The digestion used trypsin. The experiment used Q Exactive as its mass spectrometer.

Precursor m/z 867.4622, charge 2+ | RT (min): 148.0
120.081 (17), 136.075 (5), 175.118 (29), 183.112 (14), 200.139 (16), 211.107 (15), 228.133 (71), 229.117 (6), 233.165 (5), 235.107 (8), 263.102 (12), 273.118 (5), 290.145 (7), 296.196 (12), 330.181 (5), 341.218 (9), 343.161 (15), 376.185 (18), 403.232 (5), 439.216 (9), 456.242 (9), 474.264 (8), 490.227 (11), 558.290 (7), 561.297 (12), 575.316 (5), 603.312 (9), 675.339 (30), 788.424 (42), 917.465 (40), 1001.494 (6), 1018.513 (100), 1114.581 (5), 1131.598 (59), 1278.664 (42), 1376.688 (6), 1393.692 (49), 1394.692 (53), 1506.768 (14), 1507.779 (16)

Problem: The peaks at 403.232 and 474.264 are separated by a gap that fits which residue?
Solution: A gap of 71.032 fits alanine (A), residue mass 71.037.

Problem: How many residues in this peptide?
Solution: 15 residues long.

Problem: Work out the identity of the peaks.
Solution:
175.118  y1
290.145  y2
403.232  y3
474.264  y4
561.297  y5
675.339  y6
788.424  y7
917.465  y8
1018.513  y9
1131.598  y10
1278.664  y11
1393.692  y12
1506.768  y13
228.133  b2
341.218  b3
456.242  b4
603.312  b5
273.118  y2-NH3
1001.494  y9-NH3
211.107  b2-NH3
439.216  b4-NH3
200.139  a2
575.316  a5
229.117  int ID
235.107  int DF-CO
263.102  int DF
343.161  int NID
376.185  int IDF
490.227  int NIDF
120.081  F immonium
1394.692  y12 M+1
1507.779  y13 M+1

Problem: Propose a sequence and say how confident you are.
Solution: LNIDFLTELNSALDR - high, 90%

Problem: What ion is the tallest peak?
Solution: The peak at m/z 1018.513 is y9: the last 9 residues (TELNSALDR), charge 1+.

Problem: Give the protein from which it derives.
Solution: ECI1_2 (MEDL_64476, A0A8S3V8X7), residues 28 to 42; number of other genes with the same peptide: 1.

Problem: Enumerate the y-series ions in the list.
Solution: y1, y2, y3, y4, y5, y6, y7, y8, y9, y10, y11, y12 and y13.